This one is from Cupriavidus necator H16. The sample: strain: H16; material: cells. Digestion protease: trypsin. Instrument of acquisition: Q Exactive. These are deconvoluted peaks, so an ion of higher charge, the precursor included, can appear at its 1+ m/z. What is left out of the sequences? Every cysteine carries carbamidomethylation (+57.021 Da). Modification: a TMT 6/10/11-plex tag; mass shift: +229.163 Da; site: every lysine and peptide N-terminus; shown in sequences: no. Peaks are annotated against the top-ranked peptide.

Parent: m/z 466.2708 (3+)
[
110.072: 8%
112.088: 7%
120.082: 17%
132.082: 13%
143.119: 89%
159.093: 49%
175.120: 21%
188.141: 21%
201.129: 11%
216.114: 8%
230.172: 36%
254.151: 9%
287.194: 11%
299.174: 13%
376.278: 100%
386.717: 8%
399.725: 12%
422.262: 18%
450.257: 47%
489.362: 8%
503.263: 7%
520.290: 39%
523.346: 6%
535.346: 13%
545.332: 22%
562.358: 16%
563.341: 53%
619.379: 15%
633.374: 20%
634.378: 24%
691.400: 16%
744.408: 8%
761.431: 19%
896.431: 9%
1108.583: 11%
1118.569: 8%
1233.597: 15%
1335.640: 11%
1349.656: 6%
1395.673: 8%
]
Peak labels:
| m/z | ion |
|---|---|
| 376.28 | y1 +K |
| 562.36 | y2 +W |
| 619.38 | y3 +G |
| 287.19 | b1 +G |
| 450.26 | b2 +Y |
| 563.34 | b3 +L |
| 634.38 | b4 +A |
| 691.40 | b5 +G |
| 545.33 | b3-H2O |
| 422.26 | a2 |
| 535.35 | a3 |
| 159.09 | imm. W |
| 230.17 | whole tag |
Call: GYLAGSGWK
Confidence: high
Molecular formula: C60[13C]8H103N13[15N]2O16; Theoretical neutral mass: 1395.7916 Da; Mass error: -0.8 ppm; Intensity explained: 51%; Cleavages seen: 8 of 8; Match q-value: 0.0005; From protein: Phosphoribosylaminoimidazole-succinocarboxamide synthase (purC, Q0KE53); Protein's organism: Cupriavidus necator; Neutral mass: 1395.791 Da; Order not fixed by the main ion series: none